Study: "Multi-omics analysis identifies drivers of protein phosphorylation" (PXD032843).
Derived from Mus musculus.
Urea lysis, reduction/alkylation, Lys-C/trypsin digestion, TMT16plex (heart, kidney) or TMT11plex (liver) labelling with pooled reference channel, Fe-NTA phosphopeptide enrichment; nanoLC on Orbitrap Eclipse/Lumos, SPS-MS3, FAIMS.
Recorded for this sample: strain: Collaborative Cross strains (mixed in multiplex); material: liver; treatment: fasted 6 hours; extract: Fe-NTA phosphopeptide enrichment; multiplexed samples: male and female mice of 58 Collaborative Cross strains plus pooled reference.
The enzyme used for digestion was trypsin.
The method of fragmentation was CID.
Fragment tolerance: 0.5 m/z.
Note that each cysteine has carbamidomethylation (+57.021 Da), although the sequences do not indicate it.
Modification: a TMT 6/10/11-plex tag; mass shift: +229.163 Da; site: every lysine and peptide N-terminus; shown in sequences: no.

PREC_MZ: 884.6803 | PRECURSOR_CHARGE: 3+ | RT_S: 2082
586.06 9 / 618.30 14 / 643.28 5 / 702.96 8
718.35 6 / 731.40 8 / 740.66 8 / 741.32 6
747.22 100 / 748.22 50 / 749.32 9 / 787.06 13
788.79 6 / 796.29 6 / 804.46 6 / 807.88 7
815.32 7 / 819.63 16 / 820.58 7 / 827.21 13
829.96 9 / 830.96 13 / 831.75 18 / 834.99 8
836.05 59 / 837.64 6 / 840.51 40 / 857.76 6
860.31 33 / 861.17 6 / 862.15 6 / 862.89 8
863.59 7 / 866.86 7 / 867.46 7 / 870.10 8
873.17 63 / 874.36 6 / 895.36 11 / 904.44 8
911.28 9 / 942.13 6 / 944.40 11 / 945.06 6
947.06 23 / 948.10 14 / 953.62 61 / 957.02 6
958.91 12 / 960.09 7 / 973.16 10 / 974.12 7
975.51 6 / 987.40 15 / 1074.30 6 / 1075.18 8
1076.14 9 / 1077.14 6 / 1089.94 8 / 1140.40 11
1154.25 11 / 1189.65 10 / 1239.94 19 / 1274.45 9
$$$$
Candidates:
#1 SSTLEPEDEDDEEDEDT[Phospho]MTR (prob. 55%)
#2 SSTLEPEDEDDEEDEDTMT[Phospho]R (prob. 30%)
The doubt is over which residue is modified.
Protein: Protein eva-1 homolog B (Eva1b, Q8K2Y3)
Location: 70-89
Protein's organism: Mus musculus
Measured neutral mass: 2651.019 Da
Peak identities, taking the likeliest candidate:
mz,ion
702.96,y5
947.06,y7
1076.14,y8
718.35,y11^2
840.51,y13^2
953.62,y15^2
618.30,b4
747.22,b5
973.16,b7
788.79,b12^2
904.44,y15-H3PO4^2 or y14^2
748.22,b5 13C
948.10,y7 13C
974.12,b7 13C
1077.14,y8 13C